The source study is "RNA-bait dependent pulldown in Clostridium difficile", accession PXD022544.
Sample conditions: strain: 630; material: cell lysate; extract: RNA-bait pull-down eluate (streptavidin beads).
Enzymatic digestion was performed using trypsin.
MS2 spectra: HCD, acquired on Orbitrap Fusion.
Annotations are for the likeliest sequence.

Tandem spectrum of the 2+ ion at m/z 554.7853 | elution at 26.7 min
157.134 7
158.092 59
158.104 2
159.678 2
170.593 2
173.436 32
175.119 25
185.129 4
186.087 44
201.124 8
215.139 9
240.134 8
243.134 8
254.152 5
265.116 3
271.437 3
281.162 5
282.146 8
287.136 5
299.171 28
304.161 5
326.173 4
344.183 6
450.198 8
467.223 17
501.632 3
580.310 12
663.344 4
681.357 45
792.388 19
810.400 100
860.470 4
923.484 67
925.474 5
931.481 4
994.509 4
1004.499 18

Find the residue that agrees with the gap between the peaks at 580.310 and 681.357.
The match is threonine (T): gap 101.047, residue mass 101.048.

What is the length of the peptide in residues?
Peptide length = 9 residues.

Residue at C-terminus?
Arginine, R.

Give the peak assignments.
int(AI-CO) at 157.134; a2 at 158.092; y1 at 175.119; int(AI) at 185.129; b2 at 186.087; int(TL) at 215.139; int(IE) at 243.134; b3-H2O at 281.162; b3-NH3 at 282.146; y2-NH3 at 287.136; b3 at 299.171; y2 at 304.161; int(IET-H2O) at 326.173; int(IET) at 344.183; y3-NH3 at 450.198; y3 at 467.223; y4 at 580.310; y5-H2O at 663.344; y5 at 681.357; y6-H2O at 792.388; y6 at 810.400; y7 at 923.484

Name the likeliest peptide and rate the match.
NAIETLYER
Probability: 99%

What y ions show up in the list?
y1, y2, y3, y4, y5, y6 and y7.

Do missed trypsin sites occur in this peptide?
None were missed.